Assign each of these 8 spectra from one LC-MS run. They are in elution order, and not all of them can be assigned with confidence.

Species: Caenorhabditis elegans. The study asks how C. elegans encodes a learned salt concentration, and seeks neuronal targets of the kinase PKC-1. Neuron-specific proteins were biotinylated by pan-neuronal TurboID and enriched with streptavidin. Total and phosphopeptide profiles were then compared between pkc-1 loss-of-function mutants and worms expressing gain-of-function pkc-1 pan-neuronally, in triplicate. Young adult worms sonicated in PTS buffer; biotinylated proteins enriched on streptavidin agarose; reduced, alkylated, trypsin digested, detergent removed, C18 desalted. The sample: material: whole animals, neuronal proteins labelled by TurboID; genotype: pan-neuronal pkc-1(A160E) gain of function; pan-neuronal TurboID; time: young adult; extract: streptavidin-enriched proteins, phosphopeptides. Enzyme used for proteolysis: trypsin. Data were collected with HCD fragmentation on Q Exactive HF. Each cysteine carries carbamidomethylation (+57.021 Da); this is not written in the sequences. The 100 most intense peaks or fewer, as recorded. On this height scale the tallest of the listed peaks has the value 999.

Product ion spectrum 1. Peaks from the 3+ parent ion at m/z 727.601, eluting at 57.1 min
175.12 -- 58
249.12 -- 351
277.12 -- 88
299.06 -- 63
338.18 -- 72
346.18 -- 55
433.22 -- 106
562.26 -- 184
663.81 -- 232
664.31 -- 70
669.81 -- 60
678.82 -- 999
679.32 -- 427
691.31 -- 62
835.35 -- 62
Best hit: FEENKDEGDS[Phospho]DGSEESGNR 85%; else FEENKDEGDSDGS[Phospho]EESGNR 5%
The fragments leave the site open.
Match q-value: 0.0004
Residues whose order the peaks leave open: F1-E2, E3-D11, G12-S13, G17-N18
Fragment annotation for the leading candidate: y(1) = 175.12; a(2) = 249.12; b(2) = 277.12; y(3) = 346.18; y(4) = 433.22; y(5) = 562.26; y(6) = 691.31; y(8) = 835.35

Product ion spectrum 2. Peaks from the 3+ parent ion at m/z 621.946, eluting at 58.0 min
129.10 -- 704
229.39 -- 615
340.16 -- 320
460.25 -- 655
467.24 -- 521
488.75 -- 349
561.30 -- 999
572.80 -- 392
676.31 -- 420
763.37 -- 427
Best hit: KTIHNPGS[Phospho]DASDTPTSR 50%; else KT[Phospho]IHNPGSDASDTPTSR 35%
The fragments leave the site open.
Fragment annotation for the leading candidate: y(4) = 460.25; y(5) = 561.30; y(6) = 676.31; y(7) = 763.37

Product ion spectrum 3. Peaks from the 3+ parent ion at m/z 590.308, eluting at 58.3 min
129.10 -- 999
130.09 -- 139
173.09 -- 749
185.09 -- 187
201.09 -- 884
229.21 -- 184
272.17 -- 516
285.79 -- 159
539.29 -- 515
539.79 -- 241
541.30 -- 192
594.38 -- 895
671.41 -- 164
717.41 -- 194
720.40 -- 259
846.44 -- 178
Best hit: AEEPVKRPST[Phospho]PPKPR 75%; else AEEPVKRPS[Phospho]TPPKPR 15%
The fragments leave the site open.
Fragment annotation for the leading candidate: a(2) = 173.09; int PS = 185.09; b(2) = 201.09; y(2) = 272.17; b(10)-H3PO4^2+ = 539.29; b(10)-H3PO4^2+ M+1 = 539.79; y(5) = 594.38; y(12)-H3PO4^2+ = 671.41; y(12)^2+ = 720.40

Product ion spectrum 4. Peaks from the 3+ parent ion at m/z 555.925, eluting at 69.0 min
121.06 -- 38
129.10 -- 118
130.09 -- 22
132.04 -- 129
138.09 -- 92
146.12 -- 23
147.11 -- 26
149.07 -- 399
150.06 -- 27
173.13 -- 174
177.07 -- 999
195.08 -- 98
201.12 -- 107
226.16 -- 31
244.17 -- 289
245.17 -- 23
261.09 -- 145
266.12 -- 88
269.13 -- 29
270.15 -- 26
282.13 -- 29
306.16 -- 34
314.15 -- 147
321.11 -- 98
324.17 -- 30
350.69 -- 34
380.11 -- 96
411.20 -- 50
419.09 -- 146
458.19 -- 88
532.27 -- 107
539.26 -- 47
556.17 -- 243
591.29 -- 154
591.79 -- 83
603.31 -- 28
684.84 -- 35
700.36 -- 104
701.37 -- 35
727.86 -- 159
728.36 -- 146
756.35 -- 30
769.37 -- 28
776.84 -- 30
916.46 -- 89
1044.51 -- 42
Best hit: ISSVHQFS[Phospho]PASSNPK 99%
Residues whose order the peaks leave open: S3-S8, S11-N13
Fragment annotation: y(1)-H2O = 129.10; y(1)-NH3 = 130.09; y(1) = 147.11; a(2) = 173.13; b(2) = 201.12; y(2)-H2O = 226.16; y(2) = 244.17; y(2) M+1 = 245.17; b(3)-H2O = 270.15; int SVH-H2O = 306.16; int SVH = 324.17; y(7)^2+ = 350.69; int SSVH = 411.20; y(5) = 532.27; y(11)-H3PO4^2+ = 591.29; y(11)-H3PO4^2+ M+1 = 591.79; y(6) = 603.31; y(7) = 700.36; y(7) M+1 = 701.37; y(14)-H3PO4^2+ = 727.86; y(14)-H3PO4^2+ M+1 = 728.36; y(14)^2+ = 776.84; y(9)-H3PO4 = 916.46; y(10)-H3PO4 = 1044.51

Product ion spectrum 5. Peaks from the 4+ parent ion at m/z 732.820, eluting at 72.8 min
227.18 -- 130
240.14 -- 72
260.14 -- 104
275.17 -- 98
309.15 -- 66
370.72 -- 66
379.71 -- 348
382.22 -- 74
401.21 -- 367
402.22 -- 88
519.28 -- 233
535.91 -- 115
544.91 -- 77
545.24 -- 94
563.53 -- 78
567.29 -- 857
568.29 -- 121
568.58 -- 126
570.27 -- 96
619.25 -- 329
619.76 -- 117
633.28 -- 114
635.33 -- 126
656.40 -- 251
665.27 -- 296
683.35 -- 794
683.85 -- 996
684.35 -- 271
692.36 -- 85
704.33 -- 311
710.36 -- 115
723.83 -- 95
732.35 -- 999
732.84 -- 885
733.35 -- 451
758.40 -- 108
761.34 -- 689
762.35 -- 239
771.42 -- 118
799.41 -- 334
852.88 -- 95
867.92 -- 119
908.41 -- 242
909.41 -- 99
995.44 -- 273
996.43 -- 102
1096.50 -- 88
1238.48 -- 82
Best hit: RGPAHIGS[Phospho]PSRST[Phospho]PAAETSFGAQDDGAK 45%; else RGPAHIGS[Phospho]PSRS[Phospho]TPAAETSFGAQDDGAK 20%; else RGPAHIGS[Phospho]PS[Phospho]RSTPAAETSFGAQDDGAK 15%
The fragments leave the site open.
Fragment annotation for the leading candidate: int PAA = 240.14; b(5)^2+ = 260.14; y(3) = 275.17; b(8)-H3PO4^2+ = 379.71; b(4) = 382.22; b(5) = 519.28; b(15)^3+ = 544.91; b(15)^3+ M+1 = 545.24; b(16)^3+ = 568.58; y(6) = 633.28; y(15)-H2O^2+ = 723.83; b(8)-H3PO4 = 758.40; y(8) = 761.34; y(8) M+1 = 762.35; b(17)-H3PO4^2+ = 867.92; y(9) = 908.41; y(9) M+1 = 909.41; y(10) = 995.44; y(11) = 1096.50

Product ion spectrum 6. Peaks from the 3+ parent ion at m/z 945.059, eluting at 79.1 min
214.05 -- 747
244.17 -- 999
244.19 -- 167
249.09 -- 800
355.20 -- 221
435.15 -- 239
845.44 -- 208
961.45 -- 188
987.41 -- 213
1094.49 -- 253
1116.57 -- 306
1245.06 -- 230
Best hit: TM[Oxidation]ADLTIADS[Phospho]DNDEEGVDTNKEEPK 85%; else TM[Oxidation]ADLT[Phospho]IADSDNDEEGVDTNKEEPK 5%
The fragments leave the site open.
Residues whose order the peaks leave open: T1-M2, A3-D4, L5-E15, G16-D18, T19-E23, P24-K25
Fragment annotation for the leading candidate: y(2) = 244.17; b(2) = 249.09; y(3)-H2O = 355.20; b(4) = 435.15; y(7) = 845.44; y(18)-H3PO4^2+ = 987.41; y(20)-H3PO4^2+ = 1094.49; y(10) = 1116.57

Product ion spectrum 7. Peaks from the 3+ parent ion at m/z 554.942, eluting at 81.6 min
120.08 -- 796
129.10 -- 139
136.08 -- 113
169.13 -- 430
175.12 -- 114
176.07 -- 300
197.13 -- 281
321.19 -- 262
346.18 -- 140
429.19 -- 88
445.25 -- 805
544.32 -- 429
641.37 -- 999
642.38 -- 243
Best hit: VHRVSES[Phospho]FPVVGNR 45%; else VHRVS[Phospho]ESFPVVGNR 45%
The fragments leave the site open.
Fragment annotation for the leading candidate: immonium F = 120.08; int PV-CO = 169.13; y(1) = 175.12; int PV = 197.13; y(6)^2+ = 321.19; y(3) = 346.18; b(7)-H2O^2+ = 429.19; y(4) = 445.25; y(5) = 544.32; y(6) = 641.37

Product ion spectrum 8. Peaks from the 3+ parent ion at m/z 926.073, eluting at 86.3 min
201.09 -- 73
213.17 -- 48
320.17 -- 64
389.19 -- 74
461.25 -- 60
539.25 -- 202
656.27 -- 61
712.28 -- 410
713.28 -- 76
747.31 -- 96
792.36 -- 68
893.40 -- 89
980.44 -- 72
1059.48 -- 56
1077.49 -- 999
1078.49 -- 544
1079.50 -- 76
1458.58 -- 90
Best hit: RYS[Phospho]PQPSTSSSAELQPSTSDEWAGK 85%
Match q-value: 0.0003
Residues whose order the peaks leave open: R1-Y2, S3-Q5, P6-E13, L14-Q15, S19-E21, W22-K25
Fragment annotation: int AE = 201.09; b(2) = 320.17; b(3)-H3PO4 = 389.19; y(4) = 461.25; y(10)^2+ = 539.25; b(12)-H2O^2+ = 656.27; b(5) = 712.28; b(5) M+1 = 713.28; y(7) = 792.36; y(8) = 893.40; y(9) = 980.44; y(10)-H2O = 1059.48; y(10) = 1077.49; y(10) M+1 = 1078.49; y(10) M+2 = 1079.50; b(13) = 1458.58